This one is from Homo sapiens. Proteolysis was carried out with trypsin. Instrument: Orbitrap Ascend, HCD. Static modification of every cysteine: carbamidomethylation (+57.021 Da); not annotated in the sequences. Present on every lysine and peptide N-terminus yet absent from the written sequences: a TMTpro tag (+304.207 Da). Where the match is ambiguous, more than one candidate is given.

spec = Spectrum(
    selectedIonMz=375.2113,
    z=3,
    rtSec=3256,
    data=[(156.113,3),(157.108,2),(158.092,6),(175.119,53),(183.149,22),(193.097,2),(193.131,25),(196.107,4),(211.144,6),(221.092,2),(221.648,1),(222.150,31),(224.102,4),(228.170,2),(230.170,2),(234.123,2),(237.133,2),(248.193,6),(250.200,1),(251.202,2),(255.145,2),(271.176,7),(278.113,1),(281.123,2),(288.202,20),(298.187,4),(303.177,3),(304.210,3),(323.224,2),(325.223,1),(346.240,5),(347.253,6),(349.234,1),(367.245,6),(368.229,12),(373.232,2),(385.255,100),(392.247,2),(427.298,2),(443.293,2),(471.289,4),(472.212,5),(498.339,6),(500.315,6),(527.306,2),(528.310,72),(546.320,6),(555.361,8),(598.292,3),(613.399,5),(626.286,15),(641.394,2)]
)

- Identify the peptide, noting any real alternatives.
  S(+79.97)PGLPIR
ID confidence: 0.85
Lower-ranked matches: S(+79.97)PGLPLR (confidence 0.10)
I/L variants: identical fragment masses.

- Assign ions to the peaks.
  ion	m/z
y1-H2O	157.108
y1-NH3	158.092
y1	175.119
internal-LP-CO	183.149
y3++	193.131
internal-LP	211.144
y2-NH3	271.176
y2	288.202
y3-H2O	367.245
y3-NH3	368.229
y3	385.255
b2-H3PO4	471.289
b1	472.212
y4	498.339
b3-H3PO4	528.310
y5	555.361
a3	598.292
b3	626.286
b4-H3PO4	641.394

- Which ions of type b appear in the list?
  b1 and b3.

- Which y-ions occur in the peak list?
  y1, y2, y3, y4 and y5.

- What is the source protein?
  Hepatic and glial cell adhesion molecule (HEPACAM, Q14CZ8), residues 350 to 356 (other genes whose proteins hold it: 1).

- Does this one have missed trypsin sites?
  No site was missed.